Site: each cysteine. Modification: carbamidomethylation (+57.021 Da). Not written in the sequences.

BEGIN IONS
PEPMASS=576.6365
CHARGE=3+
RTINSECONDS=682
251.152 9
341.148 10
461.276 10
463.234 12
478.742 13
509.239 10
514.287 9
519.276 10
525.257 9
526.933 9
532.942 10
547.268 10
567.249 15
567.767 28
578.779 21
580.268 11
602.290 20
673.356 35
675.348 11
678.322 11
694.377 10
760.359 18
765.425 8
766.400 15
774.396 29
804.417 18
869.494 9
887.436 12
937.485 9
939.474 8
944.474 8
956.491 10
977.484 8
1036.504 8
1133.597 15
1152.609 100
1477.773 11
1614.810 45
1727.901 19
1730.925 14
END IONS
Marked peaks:
mz,ion
461.276,y4
673.356,y6 +PD
774.396,y7 +T
1133.597,y10 +PVY
1477.773,y13 +TDK
1614.810,y14 +H
251.152,b2 +IH
1152.609,b10
675.348,b6-NH3
937.485,b8-NH3
519.276,b9-H2O(2+)
1727.901,parent
341.148,int(PDQ)
Hits:
1) IHTDKPVYTPDQSVK, probability 0.99
PTMs: none | Formula: C77H122N20O25 | Theoretical neutral mass: 1726.8890 Da | Precursor mass error: -0.8 ppm | Intensity explained: 48% | Protein match: Complement C5 (C5, P01031) | Protein positions: 128-142 | Precursor neutral mass: 1726.888 Da | Termini: one end was not made by the enzyme | Order not shown by the fragments: T3-K5, P6-Y8, Q12-K15

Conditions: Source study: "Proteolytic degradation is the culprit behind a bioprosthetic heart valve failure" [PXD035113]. Taxon: Homo sapiens. Enzyme: trypsin. Spectra from maXis.